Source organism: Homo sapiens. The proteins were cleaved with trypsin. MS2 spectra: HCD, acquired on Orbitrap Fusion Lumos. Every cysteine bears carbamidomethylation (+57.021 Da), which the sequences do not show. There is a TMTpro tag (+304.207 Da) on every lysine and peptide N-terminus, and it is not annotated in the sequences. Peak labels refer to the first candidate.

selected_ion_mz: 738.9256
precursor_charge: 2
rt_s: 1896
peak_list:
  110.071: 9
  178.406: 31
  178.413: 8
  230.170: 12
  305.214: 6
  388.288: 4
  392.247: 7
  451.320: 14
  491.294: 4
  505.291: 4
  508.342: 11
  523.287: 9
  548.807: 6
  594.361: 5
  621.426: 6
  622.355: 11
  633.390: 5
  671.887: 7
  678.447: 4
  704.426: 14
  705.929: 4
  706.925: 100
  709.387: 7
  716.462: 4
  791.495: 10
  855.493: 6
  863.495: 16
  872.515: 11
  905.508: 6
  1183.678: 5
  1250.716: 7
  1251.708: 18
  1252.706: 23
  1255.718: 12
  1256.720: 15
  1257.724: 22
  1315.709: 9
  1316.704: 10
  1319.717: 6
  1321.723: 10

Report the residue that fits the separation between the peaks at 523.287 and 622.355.
The spacing of 99.068 matches valine (V), whose residue mass is 99.068.

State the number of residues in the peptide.
It contains 8 residues.

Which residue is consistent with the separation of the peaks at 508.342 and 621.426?
Subtraction gives 113.084, which matches the residue mass of leucine or isoleucine (L/I) (113.084).

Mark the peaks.
451.32 is y1 +K | 508.34 is y2 +G | 621.43 is y3 +L | 855.49 is y5 +SM(ox) | 392.25 is b1 +S | 523.29 is b2 +M | 622.36 is b3 +V | 709.39 is b4 +S | 791.50 is y5-CH4SO | 905.51 is b6-CH4SO | 594.36 is a3 | 706.93 is p-CH4SO²⁺ | 305.21 is cleaved tag

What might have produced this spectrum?
SMVSM(ox)LGK - 0.99

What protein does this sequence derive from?
Ubiquitin-associated protein 2-like (UBAP2L, Q14157), residues 337 to 344.

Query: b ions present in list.
b1, b2, b3 and b4.